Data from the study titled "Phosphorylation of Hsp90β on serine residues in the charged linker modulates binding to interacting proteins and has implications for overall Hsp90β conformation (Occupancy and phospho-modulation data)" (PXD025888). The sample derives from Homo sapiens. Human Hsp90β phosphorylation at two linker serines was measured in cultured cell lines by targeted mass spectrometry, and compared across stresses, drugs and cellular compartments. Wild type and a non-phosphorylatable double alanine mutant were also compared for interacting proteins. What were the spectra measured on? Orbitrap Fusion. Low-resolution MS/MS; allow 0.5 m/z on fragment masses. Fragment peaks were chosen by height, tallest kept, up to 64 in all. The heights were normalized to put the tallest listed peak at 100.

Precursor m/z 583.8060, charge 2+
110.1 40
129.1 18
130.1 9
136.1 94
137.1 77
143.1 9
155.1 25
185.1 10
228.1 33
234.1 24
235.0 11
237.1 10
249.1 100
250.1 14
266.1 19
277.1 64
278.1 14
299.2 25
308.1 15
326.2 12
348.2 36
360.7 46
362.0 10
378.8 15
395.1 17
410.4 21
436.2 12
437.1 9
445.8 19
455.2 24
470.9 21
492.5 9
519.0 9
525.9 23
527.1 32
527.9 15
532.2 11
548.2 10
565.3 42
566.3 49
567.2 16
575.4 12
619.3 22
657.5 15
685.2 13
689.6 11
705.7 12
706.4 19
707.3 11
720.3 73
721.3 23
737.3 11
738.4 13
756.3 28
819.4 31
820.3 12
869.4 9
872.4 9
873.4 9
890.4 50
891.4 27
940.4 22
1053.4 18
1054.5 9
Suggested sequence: LYAVHQEGNK[Label:13C(6)15N(2)] (confidence 99%)
Mods: a heavy SILAC label on K10; Precursor error: +0.3 ppm; Matched intensity: 56%; Bond coverage: 7 of 9; Observed mass: 1165.597 Da; Order not fixed by the main ion series: H5-Q6, G8-N9
Peak annotations:
immonium H: 110.1
immonium Y: 136.1
y1: 155.1
a2: 249.1
b2: 277.1
y3-H2O: 308.1
y3: 326.2
b3: 348.2
y6^2: 360.7
y7^2: 410.4
y8^2: 445.8
y4: 455.2
y9^2: 527.1
b5-H2O: 566.3
b5-H2O 13C: 567.2
y6: 720.3
y6 13C: 721.3
y7: 819.4
y7 13C: 820.3
y8-H2O: 872.4
y8-NH3: 873.4
y8: 890.4
y8 13C: 891.4
y9: 1053.4
y9 13C: 1054.5